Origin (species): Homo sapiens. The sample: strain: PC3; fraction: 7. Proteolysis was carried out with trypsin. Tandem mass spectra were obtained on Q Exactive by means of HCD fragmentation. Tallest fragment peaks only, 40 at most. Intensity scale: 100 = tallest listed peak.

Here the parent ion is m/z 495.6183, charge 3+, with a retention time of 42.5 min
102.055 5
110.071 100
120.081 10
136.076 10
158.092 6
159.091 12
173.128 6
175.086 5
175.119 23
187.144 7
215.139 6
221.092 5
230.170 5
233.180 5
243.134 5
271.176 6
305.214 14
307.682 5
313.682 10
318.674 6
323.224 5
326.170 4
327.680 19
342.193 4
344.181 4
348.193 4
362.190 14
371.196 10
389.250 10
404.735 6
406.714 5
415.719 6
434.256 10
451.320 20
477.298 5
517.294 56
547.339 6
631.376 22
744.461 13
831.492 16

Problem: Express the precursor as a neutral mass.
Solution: The value is 1483.833 Da, the product of (m/z − 1.00728) and 3.

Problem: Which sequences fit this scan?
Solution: (tmtpro)-PDHSIIETLR (confidence 0.99)

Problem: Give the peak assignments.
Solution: 110.071 (imm(H)) | 517.294 (b2) | 175.119 (y1) | 631.376 (y5) | 327.680 (b3++) | 831.492 (y7) | 305.214 (cleaved tag) | 362.190 (b4-H2O++) | 744.461 (y6) | 371.196 (b4++) | 389.250 (y3) | 187.144 (internal TL-CO) | 215.139 (internal TL) | 158.092 (y1-NH3) | 318.674 (b3-H2O++) | 271.176 (y2-NH3) | 243.134 (internal IE) | 307.682 (y5-NH3++) | 102.055 (imm(E)) | 344.181 (internal IET) | 326.170 (internal IET-H2O)